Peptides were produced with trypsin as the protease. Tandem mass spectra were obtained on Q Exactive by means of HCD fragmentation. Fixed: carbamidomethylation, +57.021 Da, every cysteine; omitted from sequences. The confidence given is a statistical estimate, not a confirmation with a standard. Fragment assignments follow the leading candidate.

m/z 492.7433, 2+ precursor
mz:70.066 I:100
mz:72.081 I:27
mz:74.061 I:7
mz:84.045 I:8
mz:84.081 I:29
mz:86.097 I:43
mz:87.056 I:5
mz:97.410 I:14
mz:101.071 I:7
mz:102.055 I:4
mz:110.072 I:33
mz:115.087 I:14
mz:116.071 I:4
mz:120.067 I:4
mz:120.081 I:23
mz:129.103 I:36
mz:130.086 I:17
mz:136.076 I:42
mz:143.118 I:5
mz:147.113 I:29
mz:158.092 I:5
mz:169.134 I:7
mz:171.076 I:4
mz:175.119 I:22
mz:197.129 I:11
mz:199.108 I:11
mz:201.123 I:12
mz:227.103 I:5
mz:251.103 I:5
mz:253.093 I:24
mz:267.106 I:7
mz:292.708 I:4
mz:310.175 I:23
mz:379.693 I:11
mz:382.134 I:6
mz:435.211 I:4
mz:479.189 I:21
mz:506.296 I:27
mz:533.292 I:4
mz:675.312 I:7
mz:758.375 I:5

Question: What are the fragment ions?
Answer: {"y1 +K": 147.113, "y2 +Y": 310.175, "y4 +PV": 506.296, "y6 +HD": 758.375, "y6(2+)": 379.693, "b2 +PE": 227.103, "b4 +HD": 479.189, "b6 +PV": 675.312, "y1-18": 129.103, "y1-17": 130.086, "y7-18(2+)": 435.211, "a2": 199.108, "int. PV-28": 169.134, "int. PV": 197.129, "int. HD": 253.093, "int. EH": 267.106, "int. EHD": 382.134, "imm. P": 70.066, "imm. V": 72.081, "imm. E-18": 84.045, "imm. K-17": 84.081, "imm. E": 102.055, "imm. H": 110.072, "imm. Y": 136.076}

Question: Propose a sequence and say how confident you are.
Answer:
1. PEHDPVYK [0.90]

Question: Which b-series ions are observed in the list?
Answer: b2, b4 and b6.

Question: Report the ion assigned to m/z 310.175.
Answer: The identity of the m/z 310.175 peak is y2: the last 2 residues (YK), charge 1+.

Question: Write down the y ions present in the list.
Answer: y1, y2, y4 and y6.